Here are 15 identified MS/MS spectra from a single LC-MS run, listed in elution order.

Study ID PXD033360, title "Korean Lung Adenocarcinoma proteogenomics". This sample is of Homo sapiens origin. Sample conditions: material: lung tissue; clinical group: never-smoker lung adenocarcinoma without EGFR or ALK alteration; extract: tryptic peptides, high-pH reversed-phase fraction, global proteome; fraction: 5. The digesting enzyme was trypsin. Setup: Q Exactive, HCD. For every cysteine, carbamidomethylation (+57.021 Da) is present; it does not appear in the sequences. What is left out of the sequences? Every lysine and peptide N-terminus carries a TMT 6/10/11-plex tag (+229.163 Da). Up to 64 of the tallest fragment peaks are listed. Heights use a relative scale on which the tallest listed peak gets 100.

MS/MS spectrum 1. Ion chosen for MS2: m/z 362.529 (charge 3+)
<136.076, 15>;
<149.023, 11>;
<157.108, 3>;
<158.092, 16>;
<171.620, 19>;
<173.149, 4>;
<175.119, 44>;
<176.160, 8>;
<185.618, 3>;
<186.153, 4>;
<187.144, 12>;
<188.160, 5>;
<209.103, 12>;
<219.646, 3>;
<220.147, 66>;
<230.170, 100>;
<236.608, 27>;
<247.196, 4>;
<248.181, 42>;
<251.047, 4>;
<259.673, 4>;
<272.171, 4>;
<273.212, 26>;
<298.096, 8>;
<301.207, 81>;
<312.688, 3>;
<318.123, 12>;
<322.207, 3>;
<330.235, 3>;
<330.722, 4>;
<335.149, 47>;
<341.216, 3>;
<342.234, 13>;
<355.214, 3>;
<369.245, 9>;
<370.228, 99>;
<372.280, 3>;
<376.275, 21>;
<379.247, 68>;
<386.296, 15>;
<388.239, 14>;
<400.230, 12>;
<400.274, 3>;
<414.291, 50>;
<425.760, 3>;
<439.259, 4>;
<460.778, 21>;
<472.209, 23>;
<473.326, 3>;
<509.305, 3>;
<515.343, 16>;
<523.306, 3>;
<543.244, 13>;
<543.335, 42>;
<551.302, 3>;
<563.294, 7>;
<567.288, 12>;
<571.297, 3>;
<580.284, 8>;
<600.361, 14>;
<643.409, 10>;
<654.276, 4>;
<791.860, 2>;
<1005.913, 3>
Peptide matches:
#1 ALEAHCR (almost certain)
Peak annotations: 157.11: y1-H2O, 158.09: y1-NH3, 175.12: y1, 230.17: whole tag, 236.61: y3 2+, 273.21: a1, 301.21: b1, 318.12: y2-NH3, 335.15: y2, 386.30: a2, 414.29: b2, 472.21: y3, 515.34: a3, 543.24: y4, 543.34: b3, 654.28: y5-H2O

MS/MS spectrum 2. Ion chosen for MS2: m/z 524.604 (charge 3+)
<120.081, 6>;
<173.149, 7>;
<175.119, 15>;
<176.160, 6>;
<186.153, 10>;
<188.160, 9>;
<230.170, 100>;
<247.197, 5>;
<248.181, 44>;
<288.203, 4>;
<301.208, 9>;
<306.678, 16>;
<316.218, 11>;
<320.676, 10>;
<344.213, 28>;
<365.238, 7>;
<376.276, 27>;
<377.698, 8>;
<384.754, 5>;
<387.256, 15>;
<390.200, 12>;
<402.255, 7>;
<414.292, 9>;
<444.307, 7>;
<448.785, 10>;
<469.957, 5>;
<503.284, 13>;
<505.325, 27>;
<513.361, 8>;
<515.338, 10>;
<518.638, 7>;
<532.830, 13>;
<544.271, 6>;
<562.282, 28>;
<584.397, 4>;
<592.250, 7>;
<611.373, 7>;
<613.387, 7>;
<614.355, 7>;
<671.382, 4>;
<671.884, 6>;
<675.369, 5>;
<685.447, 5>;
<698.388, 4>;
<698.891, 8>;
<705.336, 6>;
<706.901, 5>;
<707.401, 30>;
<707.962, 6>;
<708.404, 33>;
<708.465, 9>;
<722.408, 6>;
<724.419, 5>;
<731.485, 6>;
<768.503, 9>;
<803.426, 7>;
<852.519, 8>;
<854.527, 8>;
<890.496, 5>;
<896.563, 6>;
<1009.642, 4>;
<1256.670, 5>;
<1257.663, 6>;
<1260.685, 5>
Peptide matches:
#1 CLHNLICQER (highly likely)
Peak annotations: 175.12: y1, 230.17: whole tag, 320.68: b3 2+, 377.70: b4 2+, 390.20: b1, 503.28: b2, 562.28: b7-NH3 2+, 592.25: y4, 705.34: y5

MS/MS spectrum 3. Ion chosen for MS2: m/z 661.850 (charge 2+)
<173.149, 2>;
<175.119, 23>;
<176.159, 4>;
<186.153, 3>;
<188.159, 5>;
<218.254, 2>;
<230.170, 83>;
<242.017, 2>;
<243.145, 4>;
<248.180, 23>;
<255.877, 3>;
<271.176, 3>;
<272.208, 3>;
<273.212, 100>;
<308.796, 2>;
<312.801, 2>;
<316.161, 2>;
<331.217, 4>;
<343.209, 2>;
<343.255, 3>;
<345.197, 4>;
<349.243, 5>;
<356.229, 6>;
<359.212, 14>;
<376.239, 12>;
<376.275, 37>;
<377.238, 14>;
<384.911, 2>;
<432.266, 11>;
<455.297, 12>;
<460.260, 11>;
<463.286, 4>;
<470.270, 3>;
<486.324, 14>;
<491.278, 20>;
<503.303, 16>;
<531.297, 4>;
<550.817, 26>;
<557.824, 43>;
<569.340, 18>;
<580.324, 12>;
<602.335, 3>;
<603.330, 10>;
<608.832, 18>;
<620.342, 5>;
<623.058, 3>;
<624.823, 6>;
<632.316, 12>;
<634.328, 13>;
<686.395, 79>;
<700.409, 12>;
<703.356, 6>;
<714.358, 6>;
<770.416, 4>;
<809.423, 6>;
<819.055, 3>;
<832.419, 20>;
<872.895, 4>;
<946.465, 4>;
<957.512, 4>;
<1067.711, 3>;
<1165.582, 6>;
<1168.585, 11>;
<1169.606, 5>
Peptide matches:
#1 FNPDEDK (almost certain)
Peak annotations: 230.17: whole tag, 349.24: a1, 376.28: y1, 377.24: b1, 463.29: a2, 491.28: b2, 602.34: y3-H2O, 620.34: y3, 703.36: b4, 946.47: y6

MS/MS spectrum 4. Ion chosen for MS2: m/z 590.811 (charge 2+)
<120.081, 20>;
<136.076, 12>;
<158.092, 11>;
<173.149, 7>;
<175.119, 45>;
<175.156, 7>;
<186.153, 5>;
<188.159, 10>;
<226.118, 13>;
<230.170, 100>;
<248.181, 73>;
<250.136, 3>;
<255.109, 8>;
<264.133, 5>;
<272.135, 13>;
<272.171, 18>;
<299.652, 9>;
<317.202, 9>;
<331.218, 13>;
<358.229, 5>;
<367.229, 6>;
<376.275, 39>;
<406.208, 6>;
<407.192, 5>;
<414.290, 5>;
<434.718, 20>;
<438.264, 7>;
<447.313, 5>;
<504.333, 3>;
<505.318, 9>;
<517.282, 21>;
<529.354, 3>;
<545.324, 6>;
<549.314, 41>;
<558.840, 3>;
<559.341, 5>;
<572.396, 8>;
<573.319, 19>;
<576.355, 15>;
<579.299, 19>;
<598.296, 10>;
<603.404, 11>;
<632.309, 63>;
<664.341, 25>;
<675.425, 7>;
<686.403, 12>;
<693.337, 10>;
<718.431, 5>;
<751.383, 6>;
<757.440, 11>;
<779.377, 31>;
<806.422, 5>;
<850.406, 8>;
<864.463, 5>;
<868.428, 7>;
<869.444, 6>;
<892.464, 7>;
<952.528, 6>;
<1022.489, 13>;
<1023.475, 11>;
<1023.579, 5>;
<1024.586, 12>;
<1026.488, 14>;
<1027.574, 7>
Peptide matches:
#1 TADDFLNR (almost certain)
Peak annotations: 120.08: immonium F, 158.09: y1-NH3, 175.12: y1, 230.17: whole tag, 272.14: y2-NH3, 331.22: b1, 517.28: b3, 549.31: y4, 632.31: b4, 664.34: y5, 751.38: a5, 779.38: b5, 850.41: y7, 864.46: a6, 892.46: b6

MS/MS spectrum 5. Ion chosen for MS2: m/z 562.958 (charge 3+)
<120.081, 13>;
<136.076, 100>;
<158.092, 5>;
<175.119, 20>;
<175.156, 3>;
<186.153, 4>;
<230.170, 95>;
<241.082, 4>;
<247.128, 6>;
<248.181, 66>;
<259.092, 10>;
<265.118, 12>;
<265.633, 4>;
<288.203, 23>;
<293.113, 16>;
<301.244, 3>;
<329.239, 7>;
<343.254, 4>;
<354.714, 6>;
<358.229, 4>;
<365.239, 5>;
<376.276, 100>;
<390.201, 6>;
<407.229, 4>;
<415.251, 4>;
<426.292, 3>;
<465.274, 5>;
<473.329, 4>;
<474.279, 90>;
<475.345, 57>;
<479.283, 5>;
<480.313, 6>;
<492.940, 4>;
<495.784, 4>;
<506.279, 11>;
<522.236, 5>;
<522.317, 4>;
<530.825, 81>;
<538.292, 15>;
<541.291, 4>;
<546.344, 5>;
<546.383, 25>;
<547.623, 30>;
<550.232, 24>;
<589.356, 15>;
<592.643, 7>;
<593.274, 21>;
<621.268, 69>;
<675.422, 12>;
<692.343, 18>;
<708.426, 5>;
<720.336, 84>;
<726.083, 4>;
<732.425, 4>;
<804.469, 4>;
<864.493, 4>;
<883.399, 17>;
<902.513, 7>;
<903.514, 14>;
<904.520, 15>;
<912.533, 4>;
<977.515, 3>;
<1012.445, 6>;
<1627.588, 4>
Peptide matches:
#1 CCAVYEEAVK (almost certain)
Peak annotations: 136.08: immonium Y, 230.17: whole tag, 241.08: EE-H2O internal, 259.09: EE internal, 265.12: YE-CO internal, 293.11: YE internal, 376.28: y1, 390.20: b1, 475.35: y2, 522.24: a2, 546.38: y3, 550.23: b2, 593.27: a3, 621.27: b3, 675.42: y4, 692.34: a4, 720.34: b4, 804.47: y5, 883.40: b5, 1012.45: b6

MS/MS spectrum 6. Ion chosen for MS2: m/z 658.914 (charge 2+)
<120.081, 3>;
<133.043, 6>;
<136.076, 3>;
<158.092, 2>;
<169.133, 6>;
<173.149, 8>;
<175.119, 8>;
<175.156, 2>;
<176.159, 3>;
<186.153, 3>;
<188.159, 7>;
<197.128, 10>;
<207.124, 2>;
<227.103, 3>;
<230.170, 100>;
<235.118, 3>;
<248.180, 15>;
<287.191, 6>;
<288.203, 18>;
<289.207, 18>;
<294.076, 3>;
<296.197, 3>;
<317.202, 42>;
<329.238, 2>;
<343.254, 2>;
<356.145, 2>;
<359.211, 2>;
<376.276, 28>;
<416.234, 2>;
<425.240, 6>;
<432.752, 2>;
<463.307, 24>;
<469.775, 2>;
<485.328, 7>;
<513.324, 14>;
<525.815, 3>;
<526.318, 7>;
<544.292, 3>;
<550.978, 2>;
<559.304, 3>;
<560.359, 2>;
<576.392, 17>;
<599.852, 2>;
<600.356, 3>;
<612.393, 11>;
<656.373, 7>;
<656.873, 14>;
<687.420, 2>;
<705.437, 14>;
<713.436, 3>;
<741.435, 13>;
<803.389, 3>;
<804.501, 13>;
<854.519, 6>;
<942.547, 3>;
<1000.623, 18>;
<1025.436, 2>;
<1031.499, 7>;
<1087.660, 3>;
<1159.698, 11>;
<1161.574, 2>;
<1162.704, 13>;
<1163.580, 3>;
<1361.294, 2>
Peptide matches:
#1 SPVVELSK (almost certain)
Peak annotations: 169.13: PV-CO internal, 197.13: PV internal, 230.17: whole tag, 289.21: a1, 296.20: PVV internal, 317.20: b1, 376.28: y1, 425.24: PVVE internal, 463.31: y2, 485.33: a3, 513.32: b3, 576.39: y3, 612.39: b4, 687.42: y4-H2O, 705.44: y4, 713.44: a5, 741.44: b5, 804.50: y5, 854.52: b6, 1000.62: y7

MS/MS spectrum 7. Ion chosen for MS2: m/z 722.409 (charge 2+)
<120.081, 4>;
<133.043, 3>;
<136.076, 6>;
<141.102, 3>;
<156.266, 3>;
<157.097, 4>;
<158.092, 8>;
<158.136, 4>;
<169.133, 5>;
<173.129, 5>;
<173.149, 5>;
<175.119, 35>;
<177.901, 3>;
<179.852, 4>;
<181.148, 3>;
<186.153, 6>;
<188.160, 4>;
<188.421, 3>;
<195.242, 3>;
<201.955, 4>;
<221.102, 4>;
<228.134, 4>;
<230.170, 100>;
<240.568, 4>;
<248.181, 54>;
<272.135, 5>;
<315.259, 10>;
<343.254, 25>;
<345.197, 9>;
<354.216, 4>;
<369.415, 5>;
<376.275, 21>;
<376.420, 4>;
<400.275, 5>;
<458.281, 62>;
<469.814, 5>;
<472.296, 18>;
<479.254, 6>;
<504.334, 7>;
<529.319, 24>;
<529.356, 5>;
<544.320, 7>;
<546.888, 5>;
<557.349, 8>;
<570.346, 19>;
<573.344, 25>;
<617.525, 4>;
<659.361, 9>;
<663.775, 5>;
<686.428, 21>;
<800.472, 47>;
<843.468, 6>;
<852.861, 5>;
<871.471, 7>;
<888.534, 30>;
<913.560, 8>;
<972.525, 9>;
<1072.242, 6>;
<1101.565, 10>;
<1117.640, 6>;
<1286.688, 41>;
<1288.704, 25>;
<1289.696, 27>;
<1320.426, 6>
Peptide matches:
#1 LETLNLQNNR (almost certain)
Peak annotations: 158.09: y1-NH3, 175.12: y1, 230.17: whole tag, 272.14: y2-NH3, 315.26: a1, 343.25: b1, 472.30: b2, 573.34: b3, 686.43: b4, 800.47: b5, 871.47: y7, 913.56: b6, 972.53: y8, 1101.57: y9

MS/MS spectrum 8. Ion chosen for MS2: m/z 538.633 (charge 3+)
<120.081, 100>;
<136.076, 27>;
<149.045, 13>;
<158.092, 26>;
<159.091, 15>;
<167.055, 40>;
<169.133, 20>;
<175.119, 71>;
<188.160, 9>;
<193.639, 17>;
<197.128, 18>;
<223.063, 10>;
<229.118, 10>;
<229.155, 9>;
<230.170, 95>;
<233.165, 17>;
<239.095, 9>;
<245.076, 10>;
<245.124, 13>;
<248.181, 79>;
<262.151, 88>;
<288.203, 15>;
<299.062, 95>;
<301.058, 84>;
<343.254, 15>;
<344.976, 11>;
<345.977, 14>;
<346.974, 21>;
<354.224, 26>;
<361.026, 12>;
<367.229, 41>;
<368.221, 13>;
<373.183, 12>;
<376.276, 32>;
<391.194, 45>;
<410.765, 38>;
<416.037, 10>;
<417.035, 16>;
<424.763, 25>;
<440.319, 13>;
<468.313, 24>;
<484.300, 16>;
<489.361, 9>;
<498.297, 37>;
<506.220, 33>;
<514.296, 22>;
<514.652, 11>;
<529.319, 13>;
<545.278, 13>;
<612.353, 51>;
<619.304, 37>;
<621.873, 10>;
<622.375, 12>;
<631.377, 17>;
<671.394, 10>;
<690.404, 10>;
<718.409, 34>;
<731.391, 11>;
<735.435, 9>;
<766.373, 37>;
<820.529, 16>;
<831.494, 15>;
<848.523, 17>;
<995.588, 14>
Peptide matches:
#1 RVYSLFLDESR (almost certain)
Peak annotations: 120.08: immonium F, 136.08: immonium Y, 158.09: y1-NH3, 175.12: y1, 193.64: b1 2+, 229.12: LD internal, 230.17: whole tag, 245.08: DE internal, 245.12: y2-NH3, 262.15: y2, 368.22: b4 2+, 373.18: y3-H2O, 391.19: y3, 424.76: b5 2+, 468.31: b2-NH3, 498.30: b6 2+, 506.22: y4, 612.35: b8 2+, 619.30: y5, 631.38: b3-NH3, 718.41: b4-NH3, 735.44: b4, 766.37: y6, 820.53: a5, 831.49: b5-NH3, 848.52: b5, 995.59: b6

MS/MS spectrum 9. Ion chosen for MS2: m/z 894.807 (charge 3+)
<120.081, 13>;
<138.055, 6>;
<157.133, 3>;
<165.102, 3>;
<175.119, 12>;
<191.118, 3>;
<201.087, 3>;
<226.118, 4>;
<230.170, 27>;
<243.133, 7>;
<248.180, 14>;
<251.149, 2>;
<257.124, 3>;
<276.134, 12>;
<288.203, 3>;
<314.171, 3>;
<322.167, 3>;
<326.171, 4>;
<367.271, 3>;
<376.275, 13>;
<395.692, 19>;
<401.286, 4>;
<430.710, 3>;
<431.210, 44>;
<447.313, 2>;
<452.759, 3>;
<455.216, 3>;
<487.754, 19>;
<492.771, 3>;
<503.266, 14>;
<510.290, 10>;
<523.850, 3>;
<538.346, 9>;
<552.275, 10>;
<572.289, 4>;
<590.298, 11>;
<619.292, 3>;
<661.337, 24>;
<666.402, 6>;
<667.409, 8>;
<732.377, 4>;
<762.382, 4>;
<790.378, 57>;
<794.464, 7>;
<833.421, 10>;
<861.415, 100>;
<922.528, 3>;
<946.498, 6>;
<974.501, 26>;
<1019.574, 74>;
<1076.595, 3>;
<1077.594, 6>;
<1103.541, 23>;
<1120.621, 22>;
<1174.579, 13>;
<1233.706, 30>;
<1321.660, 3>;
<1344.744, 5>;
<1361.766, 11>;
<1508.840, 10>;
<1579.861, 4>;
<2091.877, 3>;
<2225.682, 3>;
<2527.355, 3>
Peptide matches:
#1 ASDSAEAIEAFQLTPQQQHLIR (almost certain)
Peak annotations: 120.08: immonium F, 175.12: y1, 201.09: AE internal, 226.12: PQ internal, 230.17: whole tag, 243.13: IE internal, 251.15: HL internal, 257.12: QQ internal, 276.13: FQ internal, 288.20: y2, 314.17: EAI internal, 401.29: y3, 503.27: b3, 510.29: y8 2+, 538.35: y4, 572.29: b4-H2O, 590.30: b4, 619.29: PQQQH internal, 661.34: b5, 666.40: y5, 732.38: PQQQHL internal, 762.38: a6, 790.38: b6, 794.46: y6, 833.42: a7, 861.42: b7, 922.53: y7, 946.50: a8, 974.50: b8, 1019.57: y8, 1103.54: b9, 1120.62: y9, 1174.58: b10, 1233.71: y10, 1344.74: y11-NH3, 1361.77: y11, 1508.84: y12, 1579.86: y13

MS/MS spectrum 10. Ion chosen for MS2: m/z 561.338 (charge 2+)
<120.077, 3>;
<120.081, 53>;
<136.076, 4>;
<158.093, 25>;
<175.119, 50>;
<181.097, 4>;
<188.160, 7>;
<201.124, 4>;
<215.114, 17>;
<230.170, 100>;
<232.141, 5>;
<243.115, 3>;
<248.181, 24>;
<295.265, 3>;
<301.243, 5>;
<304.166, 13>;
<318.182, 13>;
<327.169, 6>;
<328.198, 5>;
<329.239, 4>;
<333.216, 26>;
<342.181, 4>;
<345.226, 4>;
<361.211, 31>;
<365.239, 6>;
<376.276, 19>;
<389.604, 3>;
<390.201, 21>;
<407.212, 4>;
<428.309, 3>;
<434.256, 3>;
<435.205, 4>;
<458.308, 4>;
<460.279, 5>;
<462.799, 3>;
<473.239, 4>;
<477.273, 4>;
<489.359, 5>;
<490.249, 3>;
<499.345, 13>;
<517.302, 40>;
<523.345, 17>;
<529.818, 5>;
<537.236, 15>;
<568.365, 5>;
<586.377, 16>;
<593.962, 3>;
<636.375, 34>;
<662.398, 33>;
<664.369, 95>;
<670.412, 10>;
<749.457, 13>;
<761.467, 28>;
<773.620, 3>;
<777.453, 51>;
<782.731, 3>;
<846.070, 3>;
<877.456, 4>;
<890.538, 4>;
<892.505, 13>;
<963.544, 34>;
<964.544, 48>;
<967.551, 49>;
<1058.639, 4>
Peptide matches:
#1 MVGFIIGR (almost certain)
Peak annotations: 120.08: immonium F, 158.09: y1-NH3, 175.12: y1, 215.11: y2-NH3, 230.17: whole tag, 232.14: y2, 304.17: VGF internal, 318.18: GFI internal, 328.20: y3-NH3, 333.22: a1, 345.23: y3, 361.21: b1, 458.31: y4, 460.28: b2, 517.30: b3, 636.38: a4, 662.40: y6, 664.37: b4, 749.46: a5, 761.47: y7, 777.45: b5, 890.54: b6

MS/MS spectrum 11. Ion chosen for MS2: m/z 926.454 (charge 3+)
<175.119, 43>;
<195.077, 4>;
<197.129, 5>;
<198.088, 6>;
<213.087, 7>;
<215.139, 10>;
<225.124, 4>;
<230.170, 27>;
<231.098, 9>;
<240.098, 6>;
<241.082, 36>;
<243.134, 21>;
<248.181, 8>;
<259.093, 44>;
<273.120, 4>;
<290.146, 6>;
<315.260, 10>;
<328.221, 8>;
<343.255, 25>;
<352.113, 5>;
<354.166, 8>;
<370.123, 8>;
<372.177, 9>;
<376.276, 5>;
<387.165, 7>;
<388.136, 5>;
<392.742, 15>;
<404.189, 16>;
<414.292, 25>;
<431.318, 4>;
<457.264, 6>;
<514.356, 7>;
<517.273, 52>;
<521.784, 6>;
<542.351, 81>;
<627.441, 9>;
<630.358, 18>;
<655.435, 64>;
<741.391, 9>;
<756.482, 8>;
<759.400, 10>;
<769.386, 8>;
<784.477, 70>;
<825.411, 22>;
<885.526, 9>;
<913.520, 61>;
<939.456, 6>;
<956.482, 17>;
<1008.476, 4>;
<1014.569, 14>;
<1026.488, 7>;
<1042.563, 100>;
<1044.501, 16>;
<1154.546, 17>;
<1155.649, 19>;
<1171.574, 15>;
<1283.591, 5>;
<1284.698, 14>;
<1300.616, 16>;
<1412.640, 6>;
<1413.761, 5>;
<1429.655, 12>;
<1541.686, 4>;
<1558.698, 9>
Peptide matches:
#1 IAQLEEELEEEQSNM[Oxidation]ELLNDR (almost certain)
Peak annotations: 175.12: y1, 215.14: LE-CO internal, 225.12: LE-H2O internal, 230.17: whole tag, 231.10: EE-CO internal, 241.08: EE-H2O internal, 243.13: LE internal, 259.09: EE internal, 273.12: y2-NH3, 290.15: y2, 315.26: a1, 343.26: b1, 354.17: LEE-H2O internal, 370.12: EEE-H2O internal, 372.18: LEE internal, 387.17: y3-NH3, 388.14: EEE internal, 404.19: y3, 414.29: b2, 514.36: a3, 517.27: y4, 542.35: b3, 627.44: a4, 630.36: y5, 655.44: b4, 741.39: y6-H2O, 756.48: a5, 759.40: y6, 784.48: b5, 885.53: a6, 913.52: b6, 956.48: y8-CH4SO, 1014.57: a7, 1042.56: b7, 1155.65: b8, 1171.57: y10-CH4SO, 1284.70: b9, 1300.62: y11-CH4SO, 1429.66: y12-CH4SO, 1558.70: y13-CH4SO

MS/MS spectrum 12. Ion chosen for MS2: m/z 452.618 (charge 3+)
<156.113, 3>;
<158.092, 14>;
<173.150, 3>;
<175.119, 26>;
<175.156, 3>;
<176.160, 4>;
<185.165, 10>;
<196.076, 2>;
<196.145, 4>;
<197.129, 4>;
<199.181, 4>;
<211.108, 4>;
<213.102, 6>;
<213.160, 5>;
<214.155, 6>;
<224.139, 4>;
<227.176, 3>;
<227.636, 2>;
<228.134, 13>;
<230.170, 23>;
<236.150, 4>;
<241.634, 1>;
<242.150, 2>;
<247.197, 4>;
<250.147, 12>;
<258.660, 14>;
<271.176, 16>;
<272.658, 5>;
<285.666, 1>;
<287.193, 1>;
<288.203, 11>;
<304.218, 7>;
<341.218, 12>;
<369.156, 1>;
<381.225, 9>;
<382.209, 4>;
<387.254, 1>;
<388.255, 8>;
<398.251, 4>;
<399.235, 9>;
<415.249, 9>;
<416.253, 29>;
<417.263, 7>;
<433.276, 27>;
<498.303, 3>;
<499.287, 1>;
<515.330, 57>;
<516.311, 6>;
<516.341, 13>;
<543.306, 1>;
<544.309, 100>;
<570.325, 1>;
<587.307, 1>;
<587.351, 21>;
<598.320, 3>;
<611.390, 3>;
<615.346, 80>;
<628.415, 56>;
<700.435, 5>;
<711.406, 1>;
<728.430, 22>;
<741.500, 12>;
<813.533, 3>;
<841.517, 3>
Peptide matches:
#1 WQALLVQIR (almost certain)
Peak annotations: 158.09: y1-NH3, 175.12: y1, 185.17: LV-CO internal, 199.18: LL-CO internal, 213.16: LV internal, 214.16: QI-CO internal, 227.18: LL internal, 228.13: VQ internal, 230.17: whole tag, 242.15: QI internal, 271.18: y2-NH3, 288.20: y2, 341.22: LVQ internal, 388.26: a1, 398.25: y3-H2O, 399.24: y3-NH3, 416.25: b1, 498.30: y4-NH3, 515.33: y4, 516.31: a2, 544.31: b2, 587.35: a3, 598.32: b3-NH3, 611.39: y5-NH3, 615.35: b3, 628.42: y5, 700.44: a4, 711.41: b4-NH3, 728.43: b4, 741.50: y6, 841.52: b5

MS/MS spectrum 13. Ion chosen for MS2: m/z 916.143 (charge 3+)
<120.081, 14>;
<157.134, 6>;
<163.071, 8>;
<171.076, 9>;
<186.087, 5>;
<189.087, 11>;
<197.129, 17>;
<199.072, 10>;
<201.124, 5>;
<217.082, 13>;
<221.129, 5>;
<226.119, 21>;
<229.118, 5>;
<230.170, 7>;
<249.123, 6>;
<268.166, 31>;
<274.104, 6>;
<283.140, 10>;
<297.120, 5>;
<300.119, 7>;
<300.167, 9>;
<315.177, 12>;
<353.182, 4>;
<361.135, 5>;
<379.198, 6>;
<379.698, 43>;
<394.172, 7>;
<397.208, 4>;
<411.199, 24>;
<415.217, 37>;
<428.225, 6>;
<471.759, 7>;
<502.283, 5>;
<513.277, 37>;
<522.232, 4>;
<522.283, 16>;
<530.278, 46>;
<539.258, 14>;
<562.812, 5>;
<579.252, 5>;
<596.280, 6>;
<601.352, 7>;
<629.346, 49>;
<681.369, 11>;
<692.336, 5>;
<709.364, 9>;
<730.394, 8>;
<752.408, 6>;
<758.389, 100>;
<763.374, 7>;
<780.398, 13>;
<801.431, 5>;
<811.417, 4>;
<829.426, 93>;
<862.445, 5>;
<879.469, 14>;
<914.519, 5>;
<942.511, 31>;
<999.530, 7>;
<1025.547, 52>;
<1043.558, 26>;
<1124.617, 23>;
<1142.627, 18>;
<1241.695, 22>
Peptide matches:
#1 GGGEVEALTVVPQGQQGLAVFTSESG (highly likely)
Peak annotations: 120.08: immonium F, 163.07: y2, 171.08: TS-H2O internal, 186.09: QG internal, 189.09: TS internal, 197.13: VP internal, 199.07: SE-H2O internal, 201.12: TV internal, 217.08: SE internal, 221.13: FT-CO internal, 226.12: PQ internal, 229.12: EV internal, 230.17: whole tag, 249.12: FT internal, 274.10: y3-H2O, 283.14: PQG internal, 361.14: y4-H2O, 411.20: PQGQ internal, 415.22: EALT internal, 502.28: a4, 530.28: b4, 539.26: PQGQQ internal, 596.28: PQGQQG internal, 601.35: a5, 629.35: b5, 730.39: a6, 758.39: b6, 801.43: a7, 811.42: b7-H2O, 829.43: b7, 914.52: a8, 942.51: b8, 1025.55: b9-H2O, 1043.56: b9, 1124.62: b10-H2O, 1142.63: b10, 1241.70: b11

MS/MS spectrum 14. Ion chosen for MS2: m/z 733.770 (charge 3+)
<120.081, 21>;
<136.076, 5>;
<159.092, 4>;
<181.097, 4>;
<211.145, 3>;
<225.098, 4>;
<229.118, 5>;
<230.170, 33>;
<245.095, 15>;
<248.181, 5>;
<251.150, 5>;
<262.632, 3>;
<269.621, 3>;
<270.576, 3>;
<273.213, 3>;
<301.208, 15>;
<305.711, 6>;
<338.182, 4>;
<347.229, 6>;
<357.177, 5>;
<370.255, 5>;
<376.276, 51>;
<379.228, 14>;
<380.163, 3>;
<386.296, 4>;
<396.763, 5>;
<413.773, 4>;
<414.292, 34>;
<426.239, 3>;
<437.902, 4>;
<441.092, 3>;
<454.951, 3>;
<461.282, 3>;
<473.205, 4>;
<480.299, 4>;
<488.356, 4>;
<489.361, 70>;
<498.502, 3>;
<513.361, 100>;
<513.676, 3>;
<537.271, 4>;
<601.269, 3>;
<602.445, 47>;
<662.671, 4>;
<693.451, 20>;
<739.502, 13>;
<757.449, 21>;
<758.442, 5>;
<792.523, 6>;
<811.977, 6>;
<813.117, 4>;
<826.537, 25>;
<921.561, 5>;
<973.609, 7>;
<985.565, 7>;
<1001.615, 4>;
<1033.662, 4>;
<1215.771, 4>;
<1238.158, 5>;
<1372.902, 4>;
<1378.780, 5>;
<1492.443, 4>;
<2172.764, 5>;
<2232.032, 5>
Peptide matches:
#1 ALVPM[Oxidation]VEQLFSHLLK (almost certain)
Peak annotations: 120.08: immonium F, 225.10: SH internal, 229.12: VE internal, 230.17: whole tag, 245.10: PM[Oxidation] internal, 251.15: HL internal, 273.21: a1, 301.21: b1, 338.18: SHL internal, 357.18: VEQ internal, 370.26: y4 2+, 376.28: y1, 386.30: a2, 413.77: y5 2+, 414.29: b2, 473.21: PM[Oxidation]VE internal, 489.36: y2, 513.36: b3, 601.27: PM[Oxidation]VEQ internal, 602.45: y3, 693.45: b5-CH4SO, 739.50: y4, 757.45: b5, 792.52: b6-CH4SO, 826.54: y5, 921.56: b7-CH4SO, 973.61: y6, 985.57: b7

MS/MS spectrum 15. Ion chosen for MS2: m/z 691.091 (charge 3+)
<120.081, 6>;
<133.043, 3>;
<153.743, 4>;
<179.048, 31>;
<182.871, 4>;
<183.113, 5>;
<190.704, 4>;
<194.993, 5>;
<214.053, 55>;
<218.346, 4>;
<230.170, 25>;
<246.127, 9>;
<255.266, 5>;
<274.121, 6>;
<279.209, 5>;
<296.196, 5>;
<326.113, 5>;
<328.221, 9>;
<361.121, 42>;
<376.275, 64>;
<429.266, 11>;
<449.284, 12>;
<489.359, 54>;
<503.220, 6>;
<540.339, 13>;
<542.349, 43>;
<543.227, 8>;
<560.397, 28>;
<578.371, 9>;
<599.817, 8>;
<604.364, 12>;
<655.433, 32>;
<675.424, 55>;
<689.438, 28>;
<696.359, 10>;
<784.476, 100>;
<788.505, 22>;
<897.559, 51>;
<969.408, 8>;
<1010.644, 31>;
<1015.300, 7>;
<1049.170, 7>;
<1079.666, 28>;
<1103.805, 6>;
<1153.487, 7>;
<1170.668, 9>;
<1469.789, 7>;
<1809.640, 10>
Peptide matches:
#1 AQIIELLCIVEALK (almost certain)
Peak annotations: 133.04: immonium C(cam), 230.17: whole tag, 246.13: LC-CO internal, 274.12: LC internal, 376.28: y1, 429.27: b2, 489.36: y2, 542.35: b3, 560.40: y3, 655.43: b4, 689.44: y4, 784.48: b5, 788.51: y5, 897.56: b6, 1010.64: b7, 1170.67: b8